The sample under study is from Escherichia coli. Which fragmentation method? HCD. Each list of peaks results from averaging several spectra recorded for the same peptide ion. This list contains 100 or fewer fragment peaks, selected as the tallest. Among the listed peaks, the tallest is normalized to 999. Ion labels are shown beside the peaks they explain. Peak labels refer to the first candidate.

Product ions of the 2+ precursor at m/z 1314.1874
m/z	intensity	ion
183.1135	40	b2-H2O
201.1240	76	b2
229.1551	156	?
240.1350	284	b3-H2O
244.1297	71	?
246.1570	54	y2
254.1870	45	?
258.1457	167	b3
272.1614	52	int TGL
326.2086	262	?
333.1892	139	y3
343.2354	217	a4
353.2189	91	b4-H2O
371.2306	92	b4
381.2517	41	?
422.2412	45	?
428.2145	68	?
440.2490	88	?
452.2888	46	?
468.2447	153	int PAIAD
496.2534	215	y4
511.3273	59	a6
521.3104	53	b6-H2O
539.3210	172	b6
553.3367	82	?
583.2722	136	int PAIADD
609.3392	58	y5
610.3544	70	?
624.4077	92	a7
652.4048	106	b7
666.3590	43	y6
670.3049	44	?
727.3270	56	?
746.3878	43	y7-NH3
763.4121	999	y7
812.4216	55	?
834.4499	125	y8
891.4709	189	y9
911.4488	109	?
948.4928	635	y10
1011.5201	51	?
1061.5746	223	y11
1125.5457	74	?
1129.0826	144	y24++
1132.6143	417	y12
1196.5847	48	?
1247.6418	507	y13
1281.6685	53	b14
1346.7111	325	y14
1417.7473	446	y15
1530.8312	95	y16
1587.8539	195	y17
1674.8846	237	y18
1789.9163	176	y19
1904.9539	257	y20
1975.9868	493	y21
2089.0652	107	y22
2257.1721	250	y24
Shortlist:
1) VTGLPAIADDSGLAVDALGGAPGIYSAR (prob. 99%)
Modified residues: none
Monoisotopic mass: 2626.3602 Da
Matched intensity: 85%
Cleavages seen: 24 of 27
Order not shown by the fragments: V1-T2, P5-A6, A27-R28